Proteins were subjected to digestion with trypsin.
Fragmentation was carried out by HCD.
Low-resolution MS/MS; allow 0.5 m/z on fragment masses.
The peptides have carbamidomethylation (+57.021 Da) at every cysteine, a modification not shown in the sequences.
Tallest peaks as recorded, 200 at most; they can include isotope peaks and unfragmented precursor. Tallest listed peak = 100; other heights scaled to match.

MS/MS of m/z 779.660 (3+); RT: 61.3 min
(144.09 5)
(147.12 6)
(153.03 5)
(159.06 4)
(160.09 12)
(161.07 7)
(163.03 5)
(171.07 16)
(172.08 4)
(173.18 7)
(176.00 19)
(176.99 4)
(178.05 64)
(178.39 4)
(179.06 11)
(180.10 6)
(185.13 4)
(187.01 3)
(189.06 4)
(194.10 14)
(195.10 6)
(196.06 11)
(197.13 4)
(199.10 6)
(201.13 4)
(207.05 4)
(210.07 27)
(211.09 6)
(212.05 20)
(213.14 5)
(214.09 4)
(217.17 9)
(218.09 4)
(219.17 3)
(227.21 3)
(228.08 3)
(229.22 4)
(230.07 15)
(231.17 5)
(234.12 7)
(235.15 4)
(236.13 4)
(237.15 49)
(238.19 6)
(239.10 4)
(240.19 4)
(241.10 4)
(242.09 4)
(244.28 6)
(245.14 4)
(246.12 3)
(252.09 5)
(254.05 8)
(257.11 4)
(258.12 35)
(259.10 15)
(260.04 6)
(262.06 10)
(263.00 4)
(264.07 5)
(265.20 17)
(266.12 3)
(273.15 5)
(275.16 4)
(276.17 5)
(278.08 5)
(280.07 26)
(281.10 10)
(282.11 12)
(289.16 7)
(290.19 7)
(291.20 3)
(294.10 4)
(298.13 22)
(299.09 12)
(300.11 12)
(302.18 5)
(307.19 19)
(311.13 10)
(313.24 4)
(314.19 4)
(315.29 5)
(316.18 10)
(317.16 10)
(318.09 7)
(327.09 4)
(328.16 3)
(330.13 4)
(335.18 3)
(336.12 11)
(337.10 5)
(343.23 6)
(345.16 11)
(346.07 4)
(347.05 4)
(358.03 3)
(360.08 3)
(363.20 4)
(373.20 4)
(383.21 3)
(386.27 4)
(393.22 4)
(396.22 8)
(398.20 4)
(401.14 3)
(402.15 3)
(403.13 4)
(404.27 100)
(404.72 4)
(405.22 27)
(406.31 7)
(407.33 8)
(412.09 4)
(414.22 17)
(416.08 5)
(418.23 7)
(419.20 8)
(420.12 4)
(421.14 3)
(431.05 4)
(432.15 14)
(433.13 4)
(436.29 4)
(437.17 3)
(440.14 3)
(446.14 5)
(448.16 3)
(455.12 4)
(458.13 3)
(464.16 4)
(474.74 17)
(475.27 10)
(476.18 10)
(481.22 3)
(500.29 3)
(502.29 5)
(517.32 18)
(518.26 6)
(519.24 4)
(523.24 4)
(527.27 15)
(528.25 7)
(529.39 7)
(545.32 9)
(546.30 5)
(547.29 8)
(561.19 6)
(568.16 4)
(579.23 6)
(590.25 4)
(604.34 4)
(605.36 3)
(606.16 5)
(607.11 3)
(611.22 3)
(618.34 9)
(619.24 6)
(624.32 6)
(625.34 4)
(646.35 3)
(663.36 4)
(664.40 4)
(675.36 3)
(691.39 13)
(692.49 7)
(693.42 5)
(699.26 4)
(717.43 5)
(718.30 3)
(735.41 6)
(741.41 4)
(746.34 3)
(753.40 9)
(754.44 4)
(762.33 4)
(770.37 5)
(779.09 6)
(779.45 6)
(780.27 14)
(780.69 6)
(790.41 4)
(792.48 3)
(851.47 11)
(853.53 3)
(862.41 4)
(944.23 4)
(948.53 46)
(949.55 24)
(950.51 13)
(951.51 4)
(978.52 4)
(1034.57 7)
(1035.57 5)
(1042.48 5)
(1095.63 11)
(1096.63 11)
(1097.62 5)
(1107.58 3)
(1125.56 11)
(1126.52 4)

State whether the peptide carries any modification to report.
No reportable modification.

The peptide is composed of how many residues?
Peptide length = 20 residues.

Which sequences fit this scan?
TYAAGCEECTVFPCSSIPCK
Conf.: very strong

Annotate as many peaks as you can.
147.12 (y(1)) | 237.15 (a(2)) | 265.20 (b(2)) | 307.19 (y(2)) | 336.12 (b(3)) | 404.27 (y(3)) | 407.33 (b(4)) | 474.74 (y(8)^2+) | 517.32 (y(4)) | 518.26 (y(4) 13C) | 604.34 (y(5)) | 624.32 (b(6)) | 691.39 (y(6)) | 692.49 (y(6) 13C) | 753.40 (b(7)) | 754.44 (b(7) 13C) | 851.47 (y(7)) | 948.53 (y(8)) | 949.55 (y(8) 13C) | 1042.48 (b(9)) | 1095.63 (y(9))